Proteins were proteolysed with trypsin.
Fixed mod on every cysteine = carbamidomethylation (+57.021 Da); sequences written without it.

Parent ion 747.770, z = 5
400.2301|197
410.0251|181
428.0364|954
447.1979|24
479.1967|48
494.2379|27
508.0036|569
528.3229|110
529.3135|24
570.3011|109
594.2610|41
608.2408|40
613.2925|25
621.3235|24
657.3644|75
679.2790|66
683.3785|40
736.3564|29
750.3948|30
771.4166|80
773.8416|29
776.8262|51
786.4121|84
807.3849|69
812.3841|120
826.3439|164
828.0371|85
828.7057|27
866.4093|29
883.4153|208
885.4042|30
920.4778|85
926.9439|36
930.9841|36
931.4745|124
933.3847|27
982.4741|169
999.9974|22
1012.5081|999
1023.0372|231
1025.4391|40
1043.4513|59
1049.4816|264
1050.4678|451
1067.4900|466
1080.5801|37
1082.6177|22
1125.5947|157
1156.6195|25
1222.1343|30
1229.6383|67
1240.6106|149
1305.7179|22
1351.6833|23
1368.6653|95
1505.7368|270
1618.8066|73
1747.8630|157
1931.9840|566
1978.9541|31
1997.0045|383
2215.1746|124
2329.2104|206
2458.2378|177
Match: NGHAVDYQTGPIIWGEPGTNGQHAFYQLIHQGTK
Conf.: 0.60
Alternative assignments: none in contention
Measured neutral mass: 3733.814 Da
Ions assigned: [(570.3011, "y5"), (594.2610, "b6"), (683.3785, "y6"), (883.4153, "b25^3"), (1025.4391, "b10-18"), (1043.4513, "b10"), (1305.7179, "y11"), (1978.9541, "y18-18"), (1997.0045, "y18")]